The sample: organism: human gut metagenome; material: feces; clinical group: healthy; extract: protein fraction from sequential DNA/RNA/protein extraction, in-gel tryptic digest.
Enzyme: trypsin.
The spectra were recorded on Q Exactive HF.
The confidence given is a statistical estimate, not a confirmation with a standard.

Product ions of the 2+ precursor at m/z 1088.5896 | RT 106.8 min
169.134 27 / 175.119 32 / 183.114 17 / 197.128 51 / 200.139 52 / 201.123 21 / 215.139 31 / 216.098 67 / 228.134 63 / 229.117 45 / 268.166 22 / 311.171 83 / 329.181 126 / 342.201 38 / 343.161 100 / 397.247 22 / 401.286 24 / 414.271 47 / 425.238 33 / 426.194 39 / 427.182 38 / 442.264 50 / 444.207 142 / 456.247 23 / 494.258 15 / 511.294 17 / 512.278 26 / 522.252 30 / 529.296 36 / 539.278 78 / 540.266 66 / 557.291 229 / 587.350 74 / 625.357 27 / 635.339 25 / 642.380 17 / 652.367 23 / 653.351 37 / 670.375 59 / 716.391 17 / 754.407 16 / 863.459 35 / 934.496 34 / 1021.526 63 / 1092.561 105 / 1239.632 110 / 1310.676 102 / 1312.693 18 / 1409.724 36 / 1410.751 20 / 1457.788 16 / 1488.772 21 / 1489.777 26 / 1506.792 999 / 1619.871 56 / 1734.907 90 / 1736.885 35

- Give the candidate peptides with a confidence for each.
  {"ITNIDIPVAFASAFEGEIIR": "very high"}

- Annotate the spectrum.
  y1 (175.119) | b2-H2O (197.128) | NI-CO internal (200.139) | ID-CO internal (201.123) | b2 (215.139) | TN internal (216.098) | NI internal (228.134) | ID internal (229.117) | PVA internal (268.166) | b3-H2O (311.171) | b3 (329.181) | IDI internal (342.201) | NID internal (343.161) | y3 (401.286) | a4 (414.271) | b4-NH3 (425.238) | b4 (442.264) | TNID internal (444.207) | NIDI internal (456.247) | a5 (529.296) | b5-H2O (539.278) | b5-NH3 (540.266) | b5 (557.291) | y5 (587.350) | a6 (642.380) | b6-H2O (652.367) | b6-NH3 (653.351) | b6 (670.375) | y6 (716.391) | y7 (863.459) | y8 (934.496) | y9 (1021.526) | y10 (1092.561) | y11 (1239.632) | y12 (1310.676) | y13 (1409.724) | y14-H2O (1488.772) | y14-NH3 (1489.777) | y14 (1506.792) | y15 (1619.871) | y16 (1734.907)

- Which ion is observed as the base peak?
  You are looking at y14 at m/z 1506.792, which corresponds to the last 14 residues (PVAFASAFEGEIIR), charge 1+.